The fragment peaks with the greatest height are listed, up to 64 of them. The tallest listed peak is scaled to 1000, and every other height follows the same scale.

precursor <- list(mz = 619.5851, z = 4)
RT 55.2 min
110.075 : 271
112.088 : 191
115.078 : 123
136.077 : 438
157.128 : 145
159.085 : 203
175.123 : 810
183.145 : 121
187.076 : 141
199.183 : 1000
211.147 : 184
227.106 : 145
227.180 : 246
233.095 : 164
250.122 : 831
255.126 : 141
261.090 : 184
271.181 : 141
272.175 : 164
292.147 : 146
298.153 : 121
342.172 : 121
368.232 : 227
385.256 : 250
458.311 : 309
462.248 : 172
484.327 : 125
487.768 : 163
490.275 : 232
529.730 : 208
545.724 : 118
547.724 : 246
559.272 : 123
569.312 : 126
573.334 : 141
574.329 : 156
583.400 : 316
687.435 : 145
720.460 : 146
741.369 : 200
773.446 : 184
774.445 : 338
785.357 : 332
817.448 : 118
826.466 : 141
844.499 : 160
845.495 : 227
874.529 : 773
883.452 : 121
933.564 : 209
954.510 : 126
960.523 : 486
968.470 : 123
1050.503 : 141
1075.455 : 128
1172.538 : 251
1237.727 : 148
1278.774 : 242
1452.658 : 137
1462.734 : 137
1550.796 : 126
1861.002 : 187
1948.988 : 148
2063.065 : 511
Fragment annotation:
mz,ion
385.256,y(3)+ +PLR
484.327,y(4)+ +V
583.400,y(5)+ +V
720.460,y(6)+ +H
874.529,y(8)+ +PG
2063.065,y(18)+
271.181,y(2)-NH3+
368.232,y(3)-NH3+
817.448,y(14)-NH3++
1948.988,y(17)-NH3+
199.183,a(2)+
112.088,imm. R-NH3
Assignment: LLADPEADRTDFTRPGHVVPLR
Est. probability: 0.90
Mods: none; Chemical formula: C109H175N33O33; Calculated mass: 2474.3030 Da; Error: +3.3 ppm; Bond coverage: 6 of 21; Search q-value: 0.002; Source protein: Riboflavin biosynthesis protein RibBA (ribBA, Q8NQ52); Protein positions: 117-138; Observed mass: 2474.311 Da

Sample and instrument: Material from Corynebacterium glutamicum ATCC 13032 was analysed. Experimental condition: strain: ATCC 13032; genotype: wild type; material: cells; medium: glucose minimal medium; time: late exponential phase; treatment: regular iron; dose: 36 µM iron. The digest was prepared with trypsin. Spectrometer: TripleTOF 6600.